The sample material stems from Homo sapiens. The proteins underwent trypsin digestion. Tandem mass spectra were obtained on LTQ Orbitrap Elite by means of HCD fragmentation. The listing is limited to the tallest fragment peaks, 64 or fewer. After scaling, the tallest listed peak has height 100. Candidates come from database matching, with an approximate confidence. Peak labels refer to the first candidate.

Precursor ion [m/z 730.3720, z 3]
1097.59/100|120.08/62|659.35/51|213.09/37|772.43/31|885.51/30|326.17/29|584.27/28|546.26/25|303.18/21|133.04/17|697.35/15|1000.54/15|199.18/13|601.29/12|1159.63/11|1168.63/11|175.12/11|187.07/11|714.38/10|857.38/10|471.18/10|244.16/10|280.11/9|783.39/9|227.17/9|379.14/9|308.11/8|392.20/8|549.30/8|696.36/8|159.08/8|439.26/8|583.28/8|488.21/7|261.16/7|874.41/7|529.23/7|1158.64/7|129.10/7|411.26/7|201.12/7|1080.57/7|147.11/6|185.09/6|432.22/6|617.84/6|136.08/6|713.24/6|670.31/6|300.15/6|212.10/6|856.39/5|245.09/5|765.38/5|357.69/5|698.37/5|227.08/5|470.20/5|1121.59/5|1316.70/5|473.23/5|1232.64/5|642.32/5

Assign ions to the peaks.
y1 +R 175.12
y2 +Q 303.18
y3 +E 432.22
y4 +N 546.26
y5 +I 659.35
y6 +I 772.43
y7 +L 885.51
y8 +D 1000.54
y9 +P 1097.59
y9(2+) 549.30
y10 +A 1168.63
b5 488.21
b6 +L 601.29
b7 +L 714.38
b8 +C[+57.0215] 874.41
y4-NH3 529.23
y5-NH3 642.32
y9-NH3 1080.57
b5-H2O 470.20
b5-NH3 471.18
b6-H2O 583.28
b6-NH3 584.27
b7-H2O 696.36
b7-NH3 697.35
b8-H2O 856.39
b8-NH3 857.38
int. SA 159.08
int. PD-CO 185.09
int. LL-CO 199.18
int. PD 213.09
int. LL 227.17
int. C[+57.0215]F-CO 280.11
int. C[+57.0215]F 308.11
int. PDL 326.17
int. C[+57.0215]FA 379.14
int. PDLI 439.26
imm(F) 120.08
imm(C(cam)) 133.04

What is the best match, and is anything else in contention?
QSSANLLC[+57.0215]FAPDLIINEQR
How sure: 0.99
Other contenders: nothing close

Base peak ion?
That's y9 at m/z 1097.59, in other words the last 9 residues (PDLIINEQR), charge 1+.